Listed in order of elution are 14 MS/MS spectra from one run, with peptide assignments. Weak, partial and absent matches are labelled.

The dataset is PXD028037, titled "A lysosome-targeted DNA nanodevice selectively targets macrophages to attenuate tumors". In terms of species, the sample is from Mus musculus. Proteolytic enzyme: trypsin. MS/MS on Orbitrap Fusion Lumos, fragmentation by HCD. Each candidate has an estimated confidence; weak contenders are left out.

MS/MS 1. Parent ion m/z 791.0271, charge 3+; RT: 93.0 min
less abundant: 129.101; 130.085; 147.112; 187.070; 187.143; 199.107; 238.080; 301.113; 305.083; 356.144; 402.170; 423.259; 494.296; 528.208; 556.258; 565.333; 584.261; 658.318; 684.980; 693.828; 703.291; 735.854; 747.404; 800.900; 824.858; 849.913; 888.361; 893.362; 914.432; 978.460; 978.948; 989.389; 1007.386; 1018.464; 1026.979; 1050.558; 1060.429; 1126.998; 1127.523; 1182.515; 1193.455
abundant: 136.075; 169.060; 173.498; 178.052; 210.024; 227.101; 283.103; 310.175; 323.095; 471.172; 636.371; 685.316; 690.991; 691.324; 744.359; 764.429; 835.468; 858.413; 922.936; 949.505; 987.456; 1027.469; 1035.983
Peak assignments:
| m/z | ion |
|---|---|
| 1035.983 | y_19(2+) |
| 691.324 | y_19(3+)+i |
| 922.936 | y_17(2+) |
| 283.103 | b_3-18 |
| 690.991 | y_19(3+) |
| 310.175 | y_2 |
| 636.371 | y_6 |
| 858.413 | y_16(2+) |
| 835.468 | y_8 |
| 949.505 | y_9 |
| 744.359 | y_14(2+) |
| 227.101 | PE internal |
| 685.316 | y_13-17(2+) |
| 169.060 | b_2-18 |
| 471.172 | PEED internal |
| 136.075 | Y immonium |
| 764.429 | y_7 |
| 987.456 | y_18(2+) |
| 1027.469 | y_19-17(2+) |
| 1050.558 | y_10 |
| 356.144 | PEE internal |
| 147.112 | y_1 |
| 800.900 | y_15(2+) |
| 565.333 | y_5 |
| 423.259 | y_3 |
| 301.113 | b_3 |
| 494.296 | y_4 |
| 129.101 | y_1-18 |
| 1193.455 | b_11 |
| 187.070 | b_2 |
| 978.948 | y_18-17(2+) |
| 199.107 | PE-28 internal |
| 747.404 | y_7-17 |
| 658.318 | y_12(2+) |
| 1026.979 | y_19-18(2+) |
| 693.828 | y_13(2+) |
| 130.085 | y_1-17 |
Shortlist:
- EGNPEEDITADQTNAQAAALYK and a sodium ion in place of a proton (+21.982 Da), position not fixed by the fragments, 0.90

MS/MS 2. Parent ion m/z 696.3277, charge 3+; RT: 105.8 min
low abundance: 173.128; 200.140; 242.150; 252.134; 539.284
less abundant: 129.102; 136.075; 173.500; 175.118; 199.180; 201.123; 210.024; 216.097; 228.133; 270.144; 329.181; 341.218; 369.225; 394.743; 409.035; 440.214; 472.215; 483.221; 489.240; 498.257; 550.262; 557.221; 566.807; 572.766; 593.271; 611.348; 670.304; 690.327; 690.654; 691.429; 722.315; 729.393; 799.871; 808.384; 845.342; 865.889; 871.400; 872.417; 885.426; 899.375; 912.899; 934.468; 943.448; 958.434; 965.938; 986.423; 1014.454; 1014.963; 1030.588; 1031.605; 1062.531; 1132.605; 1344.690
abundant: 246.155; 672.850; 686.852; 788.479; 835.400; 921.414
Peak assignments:
| m/z | ion |
|---|---|
| 921.414 | b_16(2+) |
| 246.155 | y_2 |
| 799.871 | b_14(2+) |
| 943.448 | b_9 |
| 572.766 | y_9(2+) |
| 472.215 | b_4 |
| 690.654 | precursor-17(3+) |
| 808.384 | y_14(2+) |
| 175.118 | y_1 |
| 489.240 | y_4 |
| 912.899 | b_16-17(2+) |
| 965.938 | y_17(2+) |
| 136.075 | Y immonium |
| 690.327 | precursor-18(3+) |
| 865.889 | y_15(2+) |
Shortlist:
- RAEDGSVIDYELIDQDAR and a sodium ion in place of a proton (+21.982 Da), position not fixed by the fragments, 0.40

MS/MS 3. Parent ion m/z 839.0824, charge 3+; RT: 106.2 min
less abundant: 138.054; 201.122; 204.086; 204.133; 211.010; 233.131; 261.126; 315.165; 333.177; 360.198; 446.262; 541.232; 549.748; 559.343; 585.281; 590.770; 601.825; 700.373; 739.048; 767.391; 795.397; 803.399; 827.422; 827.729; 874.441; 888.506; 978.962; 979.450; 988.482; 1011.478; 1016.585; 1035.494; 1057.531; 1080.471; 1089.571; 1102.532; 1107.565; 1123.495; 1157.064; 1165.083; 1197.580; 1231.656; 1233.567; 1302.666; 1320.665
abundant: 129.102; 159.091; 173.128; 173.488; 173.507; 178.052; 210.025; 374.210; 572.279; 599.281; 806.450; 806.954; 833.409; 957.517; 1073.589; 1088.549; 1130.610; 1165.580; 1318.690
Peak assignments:
| m/z | ion |
|---|---|
| 159.091 | W immonium |
| 1318.690 | y_14 |
| 1165.580 | y_23(2+)+i |
| 1130.610 | y_12 |
| 599.281 | b_10(2+) |
| 833.409 | precursor-17(3+) |
| 1073.589 | y_11 |
| 129.102 | y_1-18 |
| 888.506 | y_8 |
| 549.748 | b_9(2+) |
| 1231.656 | y_13 |
| 541.232 | b_9-17(2+) |
| 204.133 | y_2 |
| 333.177 | y_3 |
| 978.962 | b_19(2+) |
| 315.165 | y_3-18 |
| 559.343 | y_5 |
| 1165.083 | y_23(2+) |
| 446.262 | y_4 |
| 700.373 | y_15-18(2+) |
| 1080.471 | b_9-18 |
| 1107.565 | y_22(2+) |
| 590.770 | b_10-17(2+) |
| 1035.494 | b_20(2+) |
Shortlist:
- WN(deam)TEDKVSHVSTGGGASLELLEGK, 0.95

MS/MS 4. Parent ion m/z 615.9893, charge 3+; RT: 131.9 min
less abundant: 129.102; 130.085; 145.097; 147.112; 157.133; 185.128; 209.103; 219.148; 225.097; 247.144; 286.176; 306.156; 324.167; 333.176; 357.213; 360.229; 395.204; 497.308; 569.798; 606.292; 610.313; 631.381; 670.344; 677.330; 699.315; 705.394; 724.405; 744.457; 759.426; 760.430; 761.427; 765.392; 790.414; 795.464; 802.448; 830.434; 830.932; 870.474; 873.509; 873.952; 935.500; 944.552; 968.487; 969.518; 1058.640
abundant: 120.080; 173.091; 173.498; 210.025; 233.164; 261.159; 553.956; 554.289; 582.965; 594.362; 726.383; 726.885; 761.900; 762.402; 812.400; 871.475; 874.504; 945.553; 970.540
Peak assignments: nothing assigned
Shortlist: unassigned

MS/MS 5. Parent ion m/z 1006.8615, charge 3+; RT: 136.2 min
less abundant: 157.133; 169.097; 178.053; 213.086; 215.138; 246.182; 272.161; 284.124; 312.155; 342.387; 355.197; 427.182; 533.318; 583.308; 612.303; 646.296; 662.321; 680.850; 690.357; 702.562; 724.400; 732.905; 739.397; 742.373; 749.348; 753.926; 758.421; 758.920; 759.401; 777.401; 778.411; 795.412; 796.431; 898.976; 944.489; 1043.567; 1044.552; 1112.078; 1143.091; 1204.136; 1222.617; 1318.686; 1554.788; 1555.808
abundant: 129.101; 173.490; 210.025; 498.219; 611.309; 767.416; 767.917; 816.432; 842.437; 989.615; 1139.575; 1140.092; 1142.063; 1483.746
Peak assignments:
| m/z | ion |
|---|---|
| 1483.746 | y_13 |
| 767.917 | b_15(2+)+i |
| 611.309 | b_6 |
| 129.101 | y_1-18 |
| 498.219 | b_5 |
| 767.416 | b_15(2+) |
| 1139.575 | y_21(2+) |
| 816.432 | y_7 |
| 427.182 | PDVD internal |
| 284.124 | b_3 |
| 944.489 | y_8 |
| 739.397 | b_7 |
| 796.431 | b_8 |
| 759.401 | y_6 |
| 778.411 | b_8-18 |
| 758.920 | b_15-18(2+)+i |
| 583.308 | a_6 |
| 169.097 | b_2 |
| 1043.567 | y_9 |
| 742.373 | y_13(2+) |
| 1554.788 | y_14 |
| 312.155 | PDV internal |
| 758.421 | b_15-18(2+) |
| 533.318 | y_4 |
Shortlist:
- APDVDIKGPNVDIKAPEVDVQGPEWSLK via the M+2 peak, 0.80
- APDVDIKGPN(deam)VDIKAPEVDVQGPEWSLK via the M+1 peak, 0.10

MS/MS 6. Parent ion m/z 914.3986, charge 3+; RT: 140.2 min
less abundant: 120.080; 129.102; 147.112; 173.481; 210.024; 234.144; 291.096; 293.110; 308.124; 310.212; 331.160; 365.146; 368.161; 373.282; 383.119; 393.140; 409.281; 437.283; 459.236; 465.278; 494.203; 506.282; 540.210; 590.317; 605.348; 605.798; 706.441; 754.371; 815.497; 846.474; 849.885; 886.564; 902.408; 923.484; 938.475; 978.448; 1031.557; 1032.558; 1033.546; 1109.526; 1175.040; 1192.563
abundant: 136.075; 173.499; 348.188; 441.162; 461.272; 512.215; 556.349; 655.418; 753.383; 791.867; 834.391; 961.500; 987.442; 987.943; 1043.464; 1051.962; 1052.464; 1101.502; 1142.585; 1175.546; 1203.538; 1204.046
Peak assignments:
| m/z | ion |
|---|---|
| 136.075 | Y immonium |
| 1052.464 | y_18(2+)+i |
| 1204.046 | y_21(2+)+i |
| 1101.502 | y_19(2+) |
| 1051.962 | y_18(2+) |
| 987.943 | y_17(2+)+i |
| 987.442 | y_17(2+) |
| 1203.538 | y_21(2+) |
| 791.867 | y_14(2+) |
| 753.383 | y_6 |
| 1043.464 | y_18-17(2+) |
| 348.188 | y_3 |
| 512.215 | a_5 |
| 461.272 | y_4 |
| 540.210 | b_5 |
| 365.146 | a_4 |
| 120.080 | F immonium |
| 923.484 | y_8 |
| 590.317 | y_5 |
| 147.112 | y_1 |
| 234.144 | y_2 |
| 308.124 | a_3 |
| 393.140 | b_4 |
| 978.448 | y_17-18(2+) |
| 129.102 | y_1-18 |
| 1175.040 | y_20(2+) |
| 331.160 | y_3-17 |
| 368.161 | YGF internal |
Shortlist:
- N(deam)GYGFVEFEDSRDADDAVYELNSK, 0.95

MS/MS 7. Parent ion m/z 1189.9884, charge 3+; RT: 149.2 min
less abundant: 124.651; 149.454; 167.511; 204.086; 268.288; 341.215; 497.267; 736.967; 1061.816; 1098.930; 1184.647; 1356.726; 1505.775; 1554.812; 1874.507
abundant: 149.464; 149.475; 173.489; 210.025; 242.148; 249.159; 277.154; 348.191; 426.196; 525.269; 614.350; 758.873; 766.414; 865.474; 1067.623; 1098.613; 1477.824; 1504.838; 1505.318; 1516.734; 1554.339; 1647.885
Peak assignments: nothing assigned
Shortlist: no peptide assigned

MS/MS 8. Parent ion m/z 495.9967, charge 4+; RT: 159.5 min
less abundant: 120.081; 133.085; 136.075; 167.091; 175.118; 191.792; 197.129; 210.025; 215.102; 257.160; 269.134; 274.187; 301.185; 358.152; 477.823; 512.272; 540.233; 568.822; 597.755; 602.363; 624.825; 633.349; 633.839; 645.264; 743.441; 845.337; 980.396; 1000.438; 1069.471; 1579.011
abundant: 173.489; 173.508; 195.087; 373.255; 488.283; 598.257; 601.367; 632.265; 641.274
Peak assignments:
| m/z | ion |
|---|---|
| 488.283 | y_4 |
| 601.367 | y_5 |
| 373.255 | y_3 |
| 195.087 | b_2 |
| 632.265 | b_12-18(2+) |
| 641.274 | b_12(2+) |
| 598.257 | b_11(2+)+i |
| 274.187 | y_2 |
| 597.755 | b_11(2+) |
| 175.118 | y_1 |
| 358.152 | b_3 |
| 633.349 | y_11(2+) |
| 568.822 | y_10(2+) |
| 645.264 | b_6 |
| 512.272 | y_9(2+) |
| 301.185 | y_5(2+) |
| 257.160 | y_2-17 |
| 845.337 | b_8 |
| 136.075 | Y immonium |
| 624.825 | y_11-17(2+) |
| 215.102 | DV internal |
| 167.091 | a_2 |
Shortlist:
- GHYTEGAELVDSVLDVVR + a sodium ion in place of a proton (+21.982 Da) (site open), 0.90

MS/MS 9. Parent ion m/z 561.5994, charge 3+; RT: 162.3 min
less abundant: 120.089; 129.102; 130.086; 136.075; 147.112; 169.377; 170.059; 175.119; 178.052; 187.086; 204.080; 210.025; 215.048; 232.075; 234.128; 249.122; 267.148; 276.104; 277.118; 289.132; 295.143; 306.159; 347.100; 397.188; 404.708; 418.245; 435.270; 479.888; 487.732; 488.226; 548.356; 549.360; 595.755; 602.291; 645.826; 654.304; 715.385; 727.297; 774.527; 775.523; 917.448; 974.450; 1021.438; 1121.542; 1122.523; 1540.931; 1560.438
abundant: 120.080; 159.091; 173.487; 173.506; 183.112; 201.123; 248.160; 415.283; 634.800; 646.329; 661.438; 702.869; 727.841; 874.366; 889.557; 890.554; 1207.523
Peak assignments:
| m/z | ion |
|---|---|
| 159.091 | W immonium |
| 248.160 | y_2 |
| 201.123 | a_2 |
| 120.080 | F immonium |
| 634.800 | y_10(2+) |
| 727.841 | y_11(2+) |
| 397.188 | b_3-18 |
| 129.102 | y_1-18 |
| 974.450 | y_8 |
| 147.112 | y_1 |
| 130.086 | y_1-17 |
| 1121.542 | y_9 |
| 136.075 | Y immonium |
| 917.448 | y_7 |
| 487.732 | y_8(2+) |
Shortlist:
- EVWFFGLQYQDTK, carrying a sodium ion in place of a proton (+21.982 Da) at an undetermined site, 0.90

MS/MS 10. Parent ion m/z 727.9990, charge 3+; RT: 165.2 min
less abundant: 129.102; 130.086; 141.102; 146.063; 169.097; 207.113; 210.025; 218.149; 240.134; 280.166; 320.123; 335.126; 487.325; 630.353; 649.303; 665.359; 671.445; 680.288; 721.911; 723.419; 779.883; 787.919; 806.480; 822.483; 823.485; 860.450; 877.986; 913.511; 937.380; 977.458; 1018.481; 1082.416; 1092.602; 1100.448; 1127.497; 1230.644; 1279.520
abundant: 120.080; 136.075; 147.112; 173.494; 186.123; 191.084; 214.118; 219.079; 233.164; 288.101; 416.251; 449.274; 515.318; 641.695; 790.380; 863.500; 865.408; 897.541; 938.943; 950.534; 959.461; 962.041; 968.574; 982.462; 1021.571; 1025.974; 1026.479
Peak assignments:
| m/z | ion |
|---|---|
| 416.251 | y_4 |
| 1026.479 | y_19(2+)+i |
| 982.462 | y_18(2+) |
| 865.408 | y_16(2+) |
| 120.080 | F immonium |
| 191.084 | a_2 |
| 1025.974 | y_19(2+) |
| 515.318 | y_5 |
| 938.943 | y_17(2+) |
| 147.112 | y_1 |
| 219.079 | b_2 |
| 288.101 | b_3-18 |
| 790.380 | y_7 |
| 1279.520 | b_12 |
| 630.353 | y_6 |
| 129.102 | y_1-18 |
| 130.086 | y_1-17 |
| 1127.497 | y_10 |
| 218.149 | y_2 |
| 320.123 | FGD internal |
Shortlist:
- MSSFGDFVALSDIC(cam)DVPTAK with a sodium ion in place of a proton (+21.982 Da); the site is not settled, 0.90

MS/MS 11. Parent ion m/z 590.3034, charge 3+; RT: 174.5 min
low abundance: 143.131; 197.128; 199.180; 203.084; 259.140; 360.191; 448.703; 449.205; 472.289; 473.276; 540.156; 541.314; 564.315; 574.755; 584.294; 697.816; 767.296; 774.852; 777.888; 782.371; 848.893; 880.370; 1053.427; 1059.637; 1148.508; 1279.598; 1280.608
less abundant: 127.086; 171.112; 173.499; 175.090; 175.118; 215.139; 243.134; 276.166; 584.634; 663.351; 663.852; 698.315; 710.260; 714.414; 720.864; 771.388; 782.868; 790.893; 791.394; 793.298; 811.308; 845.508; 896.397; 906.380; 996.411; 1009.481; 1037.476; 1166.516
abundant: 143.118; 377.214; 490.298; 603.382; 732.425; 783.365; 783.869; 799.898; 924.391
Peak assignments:
| m/z | ion |
|---|---|
| 799.898 | y_14(2+) |
| 732.425 | y_6 |
| 490.298 | y_4 |
| 143.118 | a_2 |
| 603.382 | y_5 |
| 924.391 | b_9 |
| 377.214 | y_3 |
| 811.308 | b_8 |
| 1166.516 | b_11 |
| 896.397 | a_9 |
| 791.394 | y_14-18(2+)+i |
| 171.112 | b_2 |
| 845.508 | y_7 |
| 175.118 | y_1 |
| 720.864 | y_12(2+) |
| 1037.476 | b_10 |
| 663.852 | y_11(2+)+i |
| 663.351 | y_11(2+) |
| 790.893 | y_14-18(2+) |
| 215.139 | TL internal |
| 771.388 | y_13(2+) |
| 243.134 | IE internal |
| 1009.481 | a_10 |
| 714.414 | y_6-18 |
| 906.380 | b_9-18 |
| 793.298 | b_8-18 |
| 584.634 | precursor-18(3+)+i |
| 710.260 | b_7 |
| 276.166 | y_2 |
| 584.294 | precursor-18(3+) |
| 360.191 | y_3-17 |
| 197.128 | TL-18 internal |
| 472.289 | y_4-18 |
| 1280.608 | b_12+i |
| 1279.598 | b_12 |
| 259.140 | y_2-17 |
| 1148.508 | b_11-18 |
| 1059.637 | y_9 |
| 473.276 | y_4-17 |
Shortlist:
- GLGTDEDTLIEILTTR and a sodium ion in place of a proton (+21.982 Da), position not fixed by the fragments, 0.90

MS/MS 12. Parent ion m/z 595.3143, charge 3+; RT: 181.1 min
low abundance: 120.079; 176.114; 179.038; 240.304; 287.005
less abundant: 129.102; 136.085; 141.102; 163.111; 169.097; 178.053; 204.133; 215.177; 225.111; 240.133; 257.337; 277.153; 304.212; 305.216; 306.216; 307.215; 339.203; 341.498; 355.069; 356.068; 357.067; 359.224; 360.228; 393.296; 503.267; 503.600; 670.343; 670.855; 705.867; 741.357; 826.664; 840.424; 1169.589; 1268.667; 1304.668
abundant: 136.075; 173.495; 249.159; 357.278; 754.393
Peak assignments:
| m/z | ion |
|---|---|
| 754.393 | y_15(2+) |
| 249.159 | a_2 |
| 136.075 | Y immonium |
| 1169.589 | y_11 |
| 670.343 | y_13(2+) |
| 503.600 | y_15(3+)+i |
| 503.267 | y_15(3+) |
| 705.867 | y_14(2+) |
| 240.133 | PAA internal |
| 204.133 | y_2 |
| 741.357 | y_7 |
| 277.153 | b_2 |
| 1268.667 | y_12 |
| 840.424 | y_8 |
| 339.203 | PAAV internal |
| 129.102 | y_1-18 |
Shortlist:
- LYPAAVDTIVAIMAEGK plus a sodium ion in place of a proton (+21.982 Da), site not determined, 0.90

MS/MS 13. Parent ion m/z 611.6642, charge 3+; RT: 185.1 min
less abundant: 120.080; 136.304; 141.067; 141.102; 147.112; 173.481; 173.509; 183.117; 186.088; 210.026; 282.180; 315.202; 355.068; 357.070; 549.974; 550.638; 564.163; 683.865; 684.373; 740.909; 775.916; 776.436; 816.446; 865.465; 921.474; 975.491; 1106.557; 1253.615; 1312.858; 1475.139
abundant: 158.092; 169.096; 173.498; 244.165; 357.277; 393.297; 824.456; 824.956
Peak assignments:
| m/z | ion |
|---|---|
| 158.092 | a_2 |
| 244.165 | y_2 |
| 824.956 | y_15(2+)+i |
| 824.456 | y_15(2+) |
| 282.180 | PAI internal |
| 684.373 | y_12(2+)+i |
| 683.865 | y_12(2+) |
| 186.088 | b_2 |
| 549.974 | y_15(3+) |
| 775.916 | y_14(2+) |
| 315.202 | y_3 |
| 1253.615 | y_11 |
| 1106.557 | b_10 |
| 120.080 | F immonium |
| 147.112 | y_1 |
| 975.491 | y_9-18 |
Shortlist:
- NAPAIIFIDELDAIAPK plus a sodium ion in place of a proton (+21.982 Da), site not determined, 0.90

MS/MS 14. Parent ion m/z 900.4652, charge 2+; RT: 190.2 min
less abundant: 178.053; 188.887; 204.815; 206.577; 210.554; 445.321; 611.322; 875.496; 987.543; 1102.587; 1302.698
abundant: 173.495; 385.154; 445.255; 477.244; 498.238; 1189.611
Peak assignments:
| m/z | ion |
|---|---|
| 385.154 | b_3 |
| 498.238 | b_4 |
| 1189.611 | y_10 |
| 1302.698 | y_11 |
| 1102.587 | y_9 |
| 987.543 | y_8 |
| 611.322 | b_5 |
Shortlist:
- C(cam)LQ(-nh3)LLSDLEELEAKR, 0.40